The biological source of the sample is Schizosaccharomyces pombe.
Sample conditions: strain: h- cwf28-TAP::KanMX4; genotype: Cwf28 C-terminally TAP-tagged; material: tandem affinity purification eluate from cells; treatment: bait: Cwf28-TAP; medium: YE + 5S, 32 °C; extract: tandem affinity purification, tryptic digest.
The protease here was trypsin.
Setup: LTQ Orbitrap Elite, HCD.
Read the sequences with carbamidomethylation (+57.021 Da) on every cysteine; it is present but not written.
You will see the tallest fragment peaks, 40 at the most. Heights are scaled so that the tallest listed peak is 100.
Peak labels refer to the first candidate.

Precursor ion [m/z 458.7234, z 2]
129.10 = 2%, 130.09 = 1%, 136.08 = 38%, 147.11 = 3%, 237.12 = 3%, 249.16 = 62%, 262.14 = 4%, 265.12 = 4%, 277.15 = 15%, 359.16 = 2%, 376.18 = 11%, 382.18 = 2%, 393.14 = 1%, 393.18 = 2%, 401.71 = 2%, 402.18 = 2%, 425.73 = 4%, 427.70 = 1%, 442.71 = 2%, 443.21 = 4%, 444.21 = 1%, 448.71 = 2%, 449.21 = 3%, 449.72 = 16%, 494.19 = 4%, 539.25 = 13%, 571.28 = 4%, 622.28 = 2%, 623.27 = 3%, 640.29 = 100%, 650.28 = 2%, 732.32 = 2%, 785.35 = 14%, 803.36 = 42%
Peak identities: {"y1 +K": 147.11, "y2 +D": 262.14, "y3 +N": 376.18, "y4 +Y": 539.25, "y5 +T": 640.29, "y6 +Y": 803.36, "y6(2+)": 402.18, "b2 +LY": 277.15, "y1-H2O": 129.10, "y1-NH3": 130.09, "y3-NH3": 359.16, "y5-H2O": 622.28, "y5-NH3": 623.27, "y6-H2O": 785.35, "y6-H2O(2+)": 393.18, "a2": 249.16, "p-H2O(2+)": 449.72, "int YT-CO": 237.12, "int YT": 265.12, "int YND": 393.14, "int TYND": 494.19, "immonium Y": 136.08}
Peptide matches:
1. LYTYNDK: 0.99
Chemical formula: C42H61N9O14
Mass error: -1.7 ppm
Matched intensity: 92%
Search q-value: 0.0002
Protein match: Pre-mRNA-splicing factor cwf11 (cwf11, O94508)
Organism: Schizosaccharomyces pombe
Precursor neutral mass: 915.432 Da